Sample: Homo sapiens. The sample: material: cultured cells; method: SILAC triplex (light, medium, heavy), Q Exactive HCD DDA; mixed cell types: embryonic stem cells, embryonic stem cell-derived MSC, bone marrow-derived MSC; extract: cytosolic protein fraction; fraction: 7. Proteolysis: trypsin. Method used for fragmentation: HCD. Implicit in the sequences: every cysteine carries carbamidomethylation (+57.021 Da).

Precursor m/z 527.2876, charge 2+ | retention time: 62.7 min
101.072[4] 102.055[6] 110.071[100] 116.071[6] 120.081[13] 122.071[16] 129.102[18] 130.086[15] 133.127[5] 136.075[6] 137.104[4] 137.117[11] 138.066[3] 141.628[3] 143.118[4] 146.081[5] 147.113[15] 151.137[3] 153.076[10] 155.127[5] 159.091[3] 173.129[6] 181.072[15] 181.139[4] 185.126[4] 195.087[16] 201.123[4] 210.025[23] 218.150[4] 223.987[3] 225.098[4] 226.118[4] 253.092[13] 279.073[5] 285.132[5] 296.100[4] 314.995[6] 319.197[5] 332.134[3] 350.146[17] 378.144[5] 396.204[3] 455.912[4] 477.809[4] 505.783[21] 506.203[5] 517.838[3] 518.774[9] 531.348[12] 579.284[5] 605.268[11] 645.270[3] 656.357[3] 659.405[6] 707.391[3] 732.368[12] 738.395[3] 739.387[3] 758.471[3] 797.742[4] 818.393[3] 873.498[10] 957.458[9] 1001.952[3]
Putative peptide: [Carbamyl]-HDVQVLTAK
Assignment confidence: 99%
Calculated monoisotopic mass: 1052.5615 Da
Precursor error: -0.8 ppm
Share of listed intensity explained: 46%
Protein: Chondroitin sulfate proteoglycan 4 (CSPG4, Q6UVK1)
Neutral mass: 1052.561 Da
Order not fixed by the main ion series: V5-L6
Fragment matches:
mz,ion
101.07,Q immonium
110.07,H immonium
129.10,y(1)-H2O
130.09,y(1)-NH3
147.11,y(1)
153.08,a(1)
181.07,b(1)
201.12,y(2)-NH3
218.15,y(2)
296.10,b(2)
319.20,y(3)
506.20,b(4)-NH3
518.77,prec-NH3++
531.35,y(5)
605.27,b(5)-NH3
659.41,y(6)
758.47,y(7)
873.50,y(8)